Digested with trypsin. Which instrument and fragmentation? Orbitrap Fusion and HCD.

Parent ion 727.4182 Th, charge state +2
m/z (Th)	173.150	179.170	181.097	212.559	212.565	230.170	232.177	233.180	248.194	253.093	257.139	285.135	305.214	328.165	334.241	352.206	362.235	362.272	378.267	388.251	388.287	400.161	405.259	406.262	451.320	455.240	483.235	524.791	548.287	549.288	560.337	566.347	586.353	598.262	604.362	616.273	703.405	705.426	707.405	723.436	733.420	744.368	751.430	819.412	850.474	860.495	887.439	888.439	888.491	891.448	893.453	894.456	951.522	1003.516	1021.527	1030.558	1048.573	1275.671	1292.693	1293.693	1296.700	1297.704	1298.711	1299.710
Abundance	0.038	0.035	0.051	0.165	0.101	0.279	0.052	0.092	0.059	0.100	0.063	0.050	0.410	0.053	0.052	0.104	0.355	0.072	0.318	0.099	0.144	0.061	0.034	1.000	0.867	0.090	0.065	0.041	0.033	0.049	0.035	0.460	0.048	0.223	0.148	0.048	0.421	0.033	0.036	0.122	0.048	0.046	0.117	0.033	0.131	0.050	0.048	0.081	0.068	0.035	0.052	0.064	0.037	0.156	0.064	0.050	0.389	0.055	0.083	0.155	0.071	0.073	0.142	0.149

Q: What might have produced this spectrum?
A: [TMTpro]-TPTFHDK[TMTpro]
Conf.: secure, 99%

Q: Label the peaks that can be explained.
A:
int HD: 253.093
int FH-28: 257.139
int FH: 285.135
intact tag: 305.214
a1: 378.267
int FHD: 400.161
b1: 406.262
y1: 451.320
int PTFH: 483.235
y6(2+): 524.791
y2: 566.347
b3-18: 586.353
int PTFHD: 598.262
b3: 604.362
y3: 703.405
a4: 723.436
b4-18: 733.420
b4: 751.430
y4: 850.474
a5: 860.495
b5: 888.491
y5: 951.522
b6: 1003.516
y6-18: 1030.558
y6: 1048.573

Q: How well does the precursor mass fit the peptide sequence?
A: The m/z should be 727.4184 in theory, so the error is -0.2 ppm.

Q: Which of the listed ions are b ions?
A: b1, b3, b4, b5 and b6.